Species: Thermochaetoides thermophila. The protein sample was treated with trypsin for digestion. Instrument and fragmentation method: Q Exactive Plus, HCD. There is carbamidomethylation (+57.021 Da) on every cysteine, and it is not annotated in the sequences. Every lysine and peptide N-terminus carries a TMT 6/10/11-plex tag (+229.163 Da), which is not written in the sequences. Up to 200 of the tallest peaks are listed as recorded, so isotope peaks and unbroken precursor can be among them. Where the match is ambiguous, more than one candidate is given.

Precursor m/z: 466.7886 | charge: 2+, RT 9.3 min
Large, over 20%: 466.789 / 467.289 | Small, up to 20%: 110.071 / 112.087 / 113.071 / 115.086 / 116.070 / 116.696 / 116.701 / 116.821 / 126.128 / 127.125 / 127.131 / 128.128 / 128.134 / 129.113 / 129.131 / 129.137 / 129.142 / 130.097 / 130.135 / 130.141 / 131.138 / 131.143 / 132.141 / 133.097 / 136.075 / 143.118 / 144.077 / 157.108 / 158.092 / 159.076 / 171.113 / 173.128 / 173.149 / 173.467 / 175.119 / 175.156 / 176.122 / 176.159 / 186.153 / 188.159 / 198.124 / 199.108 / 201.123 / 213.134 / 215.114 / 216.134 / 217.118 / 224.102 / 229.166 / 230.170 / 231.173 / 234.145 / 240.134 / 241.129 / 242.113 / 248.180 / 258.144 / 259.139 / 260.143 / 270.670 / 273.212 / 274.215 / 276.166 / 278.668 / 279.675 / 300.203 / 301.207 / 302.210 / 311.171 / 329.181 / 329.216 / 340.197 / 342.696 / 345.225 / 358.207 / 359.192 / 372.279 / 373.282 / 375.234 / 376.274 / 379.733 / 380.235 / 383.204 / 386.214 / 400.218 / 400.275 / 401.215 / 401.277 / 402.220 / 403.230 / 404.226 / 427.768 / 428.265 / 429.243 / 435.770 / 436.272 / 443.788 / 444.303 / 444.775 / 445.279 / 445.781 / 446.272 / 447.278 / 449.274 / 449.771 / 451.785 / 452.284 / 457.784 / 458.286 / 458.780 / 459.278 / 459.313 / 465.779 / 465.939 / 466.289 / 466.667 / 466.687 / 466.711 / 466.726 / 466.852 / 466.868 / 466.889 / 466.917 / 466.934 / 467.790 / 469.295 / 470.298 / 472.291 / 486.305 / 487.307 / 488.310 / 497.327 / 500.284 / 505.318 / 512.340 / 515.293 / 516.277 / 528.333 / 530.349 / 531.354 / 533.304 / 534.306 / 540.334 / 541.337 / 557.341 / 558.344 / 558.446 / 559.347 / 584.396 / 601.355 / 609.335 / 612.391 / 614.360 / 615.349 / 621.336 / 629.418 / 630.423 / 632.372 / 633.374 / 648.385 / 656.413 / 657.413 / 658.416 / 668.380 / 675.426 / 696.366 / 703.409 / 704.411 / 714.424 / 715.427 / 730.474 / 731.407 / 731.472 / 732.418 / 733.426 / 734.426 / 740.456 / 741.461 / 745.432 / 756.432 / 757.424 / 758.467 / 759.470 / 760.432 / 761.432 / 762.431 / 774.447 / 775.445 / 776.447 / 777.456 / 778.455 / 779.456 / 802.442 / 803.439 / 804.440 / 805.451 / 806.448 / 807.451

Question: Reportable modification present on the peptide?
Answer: No reportable modification.

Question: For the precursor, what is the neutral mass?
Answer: Neutral mass = 2 × (m/z − 1.00728) = 931.563 Da.

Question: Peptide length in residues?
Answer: Residue count: 7.

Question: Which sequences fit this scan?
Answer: AVSAVTR - 99%

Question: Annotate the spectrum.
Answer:
immonium R-NH3	112.087
reporter	126.128
reporter	127.125
reporter	127.131
reporter	128.128
reporter	128.134
immonium R	129.113
reporter	129.131
reporter	129.137
reporter	129.142
reporter	130.135
reporter	130.141
reporter	131.138
reporter	131.143
reporter iso1	132.141
internal-AV-CO	143.118
y_1-H2O	157.108
y_1-NH3	158.092
internal-SA	159.076
internal-AV	171.113
internal-VT-CO	173.128
y_1	175.119
y_1 iso1	176.122
internal-VT	201.123
whole tag	230.170
whole tag iso1	231.173
internal-VSA-H2O	240.134
internal-VSA	258.144
y_2-NH3	259.139
y_2-NH3 iso1	260.143
a_1	273.212
a_1 iso1	274.215
y_2	276.166
b_1	301.207
b_1 iso1	302.210
y_3-NH3	358.207
internal-SAVT	359.192
a_2	372.279
a_2 iso1	373.282
y_3	375.234
b_2	400.275
b_2 iso1	401.277
y_4-NH3	429.243
y_4	446.272
y_4 iso1	447.278
parent-H2O 2+	457.784
parent-H2O 2+ iso1	458.286
a_3	459.313
parent 2+	466.789
b_3-H2O	469.295
b_3-H2O iso1	470.298
b_3	487.307
b_3 iso1	488.310
y_5-H2O	515.293
y_5-NH3	516.277
a_4	530.349
a_4 iso1	531.354
y_5	533.304
y_5 iso1	534.306
b_4-H2O	540.334
b_4-H2O iso1	541.337
b_4	558.344
b_4 iso1	559.347
y_6-H2O	614.360
y_6-NH3	615.349
a_5	629.418
a_5 iso1	630.423
y_6	632.372
y_6 iso1	633.374
b_5	657.413
b_5 iso1	658.416
b_6-H2O	740.456
b_6-H2O iso1	741.461